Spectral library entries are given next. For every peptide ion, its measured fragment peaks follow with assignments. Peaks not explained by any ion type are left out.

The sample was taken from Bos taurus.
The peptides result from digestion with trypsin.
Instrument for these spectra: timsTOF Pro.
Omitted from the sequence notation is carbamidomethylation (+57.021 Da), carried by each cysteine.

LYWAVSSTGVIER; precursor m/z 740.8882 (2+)
421.180[80] <int YWA>; 463.229[294] <b3+>; 516.310[66] <y4+>; 520.253[49] <int YWAV>;
534.262[327] <b4+>; 573.330[33] <y5+>; 674.375[164] <y6+>; 731.879[32] <p-H2O++>;
761.408[233] <y7+>; 848.439[1000] <y8+>; 947.507[404] <y9+>; 1018.547[422] <y10+>;
1204.629[92] <y11+>
Estimated probability: 0.99

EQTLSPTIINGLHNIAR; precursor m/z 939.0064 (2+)
240.099[33] <b2-H2O+>; 258.110[23] <b2+>; 341.140[53] <b3-H2O+>; 342.133[29] <b3-NH3+>;
359.153[97] <b3+>; 454.224[39] <b4-H2O+>; 472.234[75] <b4+>; 473.277[33] <y4+>;
541.257[85] <b5-H2O+>; 559.266[95] <b5+>; 610.337[35] <y5+>; 650.878[23] <y12-H2O++>;
759.927[34] <y14++>; 780.442[47] <y7+>; 870.447[51] <b8+>; 894.501[30] <y8+>;
1007.568[95] <y9+>; 1318.760[110] <y12+>; 1405.771[152] <y13+>; 1877.007[1000] <p+>
Estimated probability: 0.99

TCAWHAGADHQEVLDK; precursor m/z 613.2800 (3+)
262.085[70] <b2+>; 262.141[116] <y2+>; 324.145[24] <int WH>; 333.126[32] <b3+>;
375.223[41] <y3+>; 395.181[78] <int AWH>; 434.726[43] <y7++>; 474.289[40] <y4+>;
502.574[42] <y13+++>; 554.223[46] <b10++>; 556.269[79] <y10++>; 585.316[39] <y5-H2O+>;
603.334[61] <y5+>; 609.256[24] <b11-H2O++>; 638.255[58] <b5-H2O+>; 651.312[30] <y12-H2O++>;
709.286[85] <b6-H2O+>; 714.368[29] <y6-NH3+>; 727.298[57] <b6+>; 731.389[106] <y6+>;
744.842[24] <y13-NH3++>; 753.359[176] <y13++>; 855.359[45] <b8+>; 868.453[40] <y7+>;
868.891[33] <y15++>; 869.396[41] <y15++ iso1>; 970.377[177] <b9+>; 1111.531[94] <y10+>;
1182.564[224] <y11+>; 1235.493[110] <b11+>; 1319.627[419] <y12+>; 1364.548[220] <b12+>;
1445.577[44] <b13-H2O+>; 1463.600[128] <b13+>; 1576.744[428] <y14+>; 1691.713[138] <b15+>;
1736.776[191] <y15+>; 1837.822[1000] <p+>
Estimated probability: 0.99